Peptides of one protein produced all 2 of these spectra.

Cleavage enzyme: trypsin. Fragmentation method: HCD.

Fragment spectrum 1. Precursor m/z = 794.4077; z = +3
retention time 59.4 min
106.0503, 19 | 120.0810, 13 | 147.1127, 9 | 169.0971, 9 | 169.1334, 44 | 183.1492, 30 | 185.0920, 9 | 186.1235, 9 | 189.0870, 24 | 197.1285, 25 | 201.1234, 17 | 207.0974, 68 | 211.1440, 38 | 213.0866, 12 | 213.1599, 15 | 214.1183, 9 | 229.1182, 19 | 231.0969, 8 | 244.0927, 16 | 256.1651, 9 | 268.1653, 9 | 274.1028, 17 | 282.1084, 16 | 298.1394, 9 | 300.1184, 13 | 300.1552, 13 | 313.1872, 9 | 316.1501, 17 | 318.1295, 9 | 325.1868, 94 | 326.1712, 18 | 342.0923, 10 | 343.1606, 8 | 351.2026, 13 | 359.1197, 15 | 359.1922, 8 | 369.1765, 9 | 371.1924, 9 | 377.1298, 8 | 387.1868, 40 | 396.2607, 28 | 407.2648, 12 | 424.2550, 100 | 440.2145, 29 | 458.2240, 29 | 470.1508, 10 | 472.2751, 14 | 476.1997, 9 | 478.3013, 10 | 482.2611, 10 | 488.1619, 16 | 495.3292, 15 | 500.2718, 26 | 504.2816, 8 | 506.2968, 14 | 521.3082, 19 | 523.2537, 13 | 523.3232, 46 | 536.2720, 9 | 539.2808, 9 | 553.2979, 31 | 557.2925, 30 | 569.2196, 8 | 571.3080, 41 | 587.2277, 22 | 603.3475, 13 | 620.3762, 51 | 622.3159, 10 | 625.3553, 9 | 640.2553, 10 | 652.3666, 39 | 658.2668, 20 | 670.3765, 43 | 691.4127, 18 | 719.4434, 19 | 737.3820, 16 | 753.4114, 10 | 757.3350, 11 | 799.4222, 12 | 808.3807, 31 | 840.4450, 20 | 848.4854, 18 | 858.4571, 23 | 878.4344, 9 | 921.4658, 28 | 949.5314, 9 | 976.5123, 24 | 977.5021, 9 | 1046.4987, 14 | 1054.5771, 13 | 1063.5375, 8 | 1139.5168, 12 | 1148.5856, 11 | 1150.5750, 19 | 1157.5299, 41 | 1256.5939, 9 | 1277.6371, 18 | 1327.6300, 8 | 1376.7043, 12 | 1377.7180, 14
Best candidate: LSDALAVEDDQVAPVPLNVVETS
Conf.: 99%
Close rivals: nothing close
Peak assignments:
- 424.2550: int(VPLN)
- 325.1868: int(PLN)
- 207.0974: y2
- 620.3762: int(PVPLNV)
- 523.3232: int(PLNVV)
- 670.3765: b7
- 571.3080: b6
- 1157.5299: b11
- 387.1868: b4
- 652.3666: b7-H2O
- 553.2979: b6-H2O
- 500.2718: b5
- 189.0870: y2-H2O
- 858.4571: y8
- 840.4450: y8-H2O
- 521.3082: int(PVPLN)
- 106.0503: y1
- 316.1501: b3
- 274.1028: int(SDA)
- 201.1234: b2
- 488.1619: int(EDDQ)
- 359.1197: int(DDQ)
- 472.2751: a5
- 1054.5771: y10
- 300.1552: int(DAL)
- 1139.5168: b11-H2O
- 407.2648: int(PVPL)
- 799.4222: b8
- 482.2611: b5-H2O
- 313.1872: int(NVV)
- 298.1394: b3-H2O
- 318.1295: y3-H2O
- 371.1924: int(DALA)
- 1256.5939: b12
- 268.1653: int(VAP)
- 369.1765: b4-H2O
- 256.1651: int(ALA)
- 1327.6300: b13
- 343.1606: int(DQV)
- 359.1922: a4

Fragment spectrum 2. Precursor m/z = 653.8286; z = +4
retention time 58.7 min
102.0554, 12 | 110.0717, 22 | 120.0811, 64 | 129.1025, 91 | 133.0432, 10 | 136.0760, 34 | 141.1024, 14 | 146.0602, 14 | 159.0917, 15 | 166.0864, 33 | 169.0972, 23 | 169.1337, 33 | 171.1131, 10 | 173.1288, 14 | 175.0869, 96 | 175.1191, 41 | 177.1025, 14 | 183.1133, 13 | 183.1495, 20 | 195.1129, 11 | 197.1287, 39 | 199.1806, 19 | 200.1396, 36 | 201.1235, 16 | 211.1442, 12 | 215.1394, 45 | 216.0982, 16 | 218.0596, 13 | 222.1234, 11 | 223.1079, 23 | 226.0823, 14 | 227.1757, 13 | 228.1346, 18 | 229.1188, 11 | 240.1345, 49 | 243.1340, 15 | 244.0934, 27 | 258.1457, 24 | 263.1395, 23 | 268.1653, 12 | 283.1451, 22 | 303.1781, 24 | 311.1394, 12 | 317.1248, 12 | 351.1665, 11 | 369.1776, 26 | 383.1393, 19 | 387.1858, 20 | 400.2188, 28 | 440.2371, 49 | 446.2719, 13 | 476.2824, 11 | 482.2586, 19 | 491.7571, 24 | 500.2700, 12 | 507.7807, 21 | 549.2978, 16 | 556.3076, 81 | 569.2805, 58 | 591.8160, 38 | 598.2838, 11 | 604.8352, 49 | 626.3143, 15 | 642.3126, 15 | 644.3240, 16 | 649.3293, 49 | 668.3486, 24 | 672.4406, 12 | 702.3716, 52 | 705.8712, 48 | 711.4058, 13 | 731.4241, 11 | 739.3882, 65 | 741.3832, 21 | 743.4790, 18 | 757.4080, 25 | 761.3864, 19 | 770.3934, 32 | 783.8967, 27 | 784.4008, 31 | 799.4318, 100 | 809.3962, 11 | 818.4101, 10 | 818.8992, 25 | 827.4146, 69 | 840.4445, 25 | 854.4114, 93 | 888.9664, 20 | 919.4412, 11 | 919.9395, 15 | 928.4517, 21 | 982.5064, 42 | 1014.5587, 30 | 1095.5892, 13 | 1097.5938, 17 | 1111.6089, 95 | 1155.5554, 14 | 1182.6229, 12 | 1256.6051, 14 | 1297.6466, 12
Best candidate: EKEISGLW[Oxidation]NELDSLKDAVEHQR
Conf.: 90%
Close rivals: nothing close
Peak assignments:
- 854.4114: y7
- 827.4146: y14^2+
- 739.3882: y6
- 569.2805: y4
- 440.2371: y3
- 240.1345: b2-H2O
- 649.3293: y11^2+
- 705.8712: y12^2+
- 982.5064: y8
- 175.1191: y1
- 591.8160: y10^2+
- 770.3934: y13^2+
- 369.1776: b3-H2O
- 757.4080: b7
- 818.8992: y14-NH3^2+
- 258.1457: b2
- 491.7571: y8^2+
- 303.1781: y2
- 668.3486: y5
- 110.0717: H immonium
- 928.4517: y15^2+
- 387.1858: b3
- 482.2586: b4-H2O
- 761.3864: y13-H2O^2+
- 644.3240: b6
- 919.9395: y15-NH3^2+
- 626.3143: b6-H2O
- 159.0917: W immonium
- 1095.5892: y9
- 1182.6229: y10
- 1297.6466: y11
- 500.2700: b4
- 102.0554: a1
- 919.4412: y15-H2O^2+
- 818.4101: y14-H2O^2+

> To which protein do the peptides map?
Kinectin (KTN1, Q86UP2, Homo sapiens).

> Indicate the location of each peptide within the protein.
LSDALAVEDDQVAPVPLNVVETS (86-108), EKEISGLWNELDSLKDAVEHQR (1005-1026).

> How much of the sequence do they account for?
Coverage: 45 of 1357 residues, 3%.